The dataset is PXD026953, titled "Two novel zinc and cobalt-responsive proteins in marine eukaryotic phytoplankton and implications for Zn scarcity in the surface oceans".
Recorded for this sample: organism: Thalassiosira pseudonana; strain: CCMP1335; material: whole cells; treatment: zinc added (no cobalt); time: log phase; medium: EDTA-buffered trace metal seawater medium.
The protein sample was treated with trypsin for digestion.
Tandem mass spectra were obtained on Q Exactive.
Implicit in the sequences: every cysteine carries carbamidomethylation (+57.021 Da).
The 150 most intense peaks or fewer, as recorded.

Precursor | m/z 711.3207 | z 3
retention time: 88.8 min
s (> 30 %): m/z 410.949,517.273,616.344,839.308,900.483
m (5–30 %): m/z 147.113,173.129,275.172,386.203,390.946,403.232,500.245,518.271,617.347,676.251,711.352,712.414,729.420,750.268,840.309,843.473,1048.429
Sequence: YCSHGAYYTEGNLVNQQK
Reliability: 99%
Theoretical neutral mass: 2130.9429 Da
Mass error: -1.2 ppm
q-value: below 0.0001
Neutral mass: 2130.940 Da
What each peak is: 147.11 y1 | 275.17 y2 | 386.20 y3-NH3 | 403.23 y3 | 500.25 y4-NH3 | 517.27 y4 | 616.34 y5 | 617.35 y5 iso1 | 676.25 b6 | 729.42 y6 | 839.31 b7 | 840.31 b7 iso1 | 843.47 y7 | 900.48 y8